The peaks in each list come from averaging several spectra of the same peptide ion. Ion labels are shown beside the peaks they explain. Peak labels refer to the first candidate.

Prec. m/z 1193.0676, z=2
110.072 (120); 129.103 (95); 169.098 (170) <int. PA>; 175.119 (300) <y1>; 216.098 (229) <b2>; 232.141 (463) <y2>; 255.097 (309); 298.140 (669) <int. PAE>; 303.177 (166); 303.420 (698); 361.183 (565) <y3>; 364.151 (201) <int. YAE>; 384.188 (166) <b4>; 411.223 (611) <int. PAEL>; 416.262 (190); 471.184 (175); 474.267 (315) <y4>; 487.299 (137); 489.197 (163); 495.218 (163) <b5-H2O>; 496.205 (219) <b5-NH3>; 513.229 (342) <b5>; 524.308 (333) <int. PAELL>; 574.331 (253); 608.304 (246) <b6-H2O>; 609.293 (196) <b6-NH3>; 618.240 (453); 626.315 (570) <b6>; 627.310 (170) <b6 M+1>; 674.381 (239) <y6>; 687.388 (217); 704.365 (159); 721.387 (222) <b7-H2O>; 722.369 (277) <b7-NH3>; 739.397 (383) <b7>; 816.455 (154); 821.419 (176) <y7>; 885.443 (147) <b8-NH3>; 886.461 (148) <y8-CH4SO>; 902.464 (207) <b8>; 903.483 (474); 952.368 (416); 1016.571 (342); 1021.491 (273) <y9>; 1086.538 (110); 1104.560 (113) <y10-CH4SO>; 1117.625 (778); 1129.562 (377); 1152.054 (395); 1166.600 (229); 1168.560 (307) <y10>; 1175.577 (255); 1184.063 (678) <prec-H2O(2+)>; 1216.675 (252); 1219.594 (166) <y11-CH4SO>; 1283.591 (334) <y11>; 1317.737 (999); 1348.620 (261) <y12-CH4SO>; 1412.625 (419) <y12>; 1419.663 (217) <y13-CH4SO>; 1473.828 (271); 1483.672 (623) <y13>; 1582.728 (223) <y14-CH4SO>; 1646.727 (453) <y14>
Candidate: TNPAELLYAEDFAEM(ox)SLIEGR
Confidence in the match: confident, 99%
Mods: oxidation on M15 | Formula: C104H161N25O37S | Share of listed intensity explained: 59% | Taxon: Escherichia coli | Stretches of unproven order: T1-N2, P3-A4, A13-E14, S16-L17

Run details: The origin of the sample is Escherichia coli. Ions fragmented via HCD.